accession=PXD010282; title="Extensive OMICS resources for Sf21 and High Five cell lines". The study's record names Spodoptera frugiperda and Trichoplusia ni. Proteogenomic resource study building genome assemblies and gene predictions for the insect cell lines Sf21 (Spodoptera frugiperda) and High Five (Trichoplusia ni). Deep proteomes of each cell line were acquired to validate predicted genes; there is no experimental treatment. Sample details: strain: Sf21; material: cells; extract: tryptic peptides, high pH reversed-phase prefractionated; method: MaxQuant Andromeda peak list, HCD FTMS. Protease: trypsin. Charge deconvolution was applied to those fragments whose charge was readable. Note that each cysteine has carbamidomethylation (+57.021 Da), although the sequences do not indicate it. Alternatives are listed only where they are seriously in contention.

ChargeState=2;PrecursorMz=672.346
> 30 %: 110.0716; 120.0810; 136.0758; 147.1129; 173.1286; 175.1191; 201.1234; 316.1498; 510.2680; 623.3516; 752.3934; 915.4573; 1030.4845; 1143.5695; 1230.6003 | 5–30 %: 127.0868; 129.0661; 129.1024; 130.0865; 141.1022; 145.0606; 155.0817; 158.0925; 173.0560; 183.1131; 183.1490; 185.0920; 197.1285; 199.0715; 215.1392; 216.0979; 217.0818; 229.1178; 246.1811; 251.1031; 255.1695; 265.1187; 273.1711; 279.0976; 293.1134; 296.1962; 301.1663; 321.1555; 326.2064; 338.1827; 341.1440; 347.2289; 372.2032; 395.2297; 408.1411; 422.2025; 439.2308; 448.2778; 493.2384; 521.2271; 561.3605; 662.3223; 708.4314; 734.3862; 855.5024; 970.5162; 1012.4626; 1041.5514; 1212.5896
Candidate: ISLDYEIATYR
Confidence in the match: confident
Next best: none close
PTMs: none | Elemental formula: C61H94N14O20 | Calculated mass: 1342.6769 Da | Backbone bonds with an ion: 10 of 10 | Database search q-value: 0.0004 | Precursor neutral mass: 1342.677 Da | Residues whose order the peaks leave open: none
Assigned peaks: 136.08 -> immonium Y, 158.09 -> y1-NH3, 173.13 -> a2, 175.12 -> y1, 183.11 -> b2-H2O, 201.12 -> b2, 229.12 -> internal-LD, 251.10 -> internal-DY-CO, 265.12 -> internal-TY, 279.10 -> internal-DY, 293.11 -> internal-YE, 296.20 -> b3-H2O, 316.15 -> internal-SLD, 321.16 -> y2-NH3, 338.18 -> y2, 408.14 -> internal-DYE, 422.20 -> y3-NH3, 439.23 -> y3, 493.24 -> y4-NH3, 510.27 -> y4, 521.23 -> internal-LDYE, 623.35 -> y5, 734.39 -> y6-H2O, 752.39 -> y6, 915.46 -> y7, 1030.48 -> y8, 1143.57 -> y9, 1212.59 -> y10-H2O, 1230.60 -> y10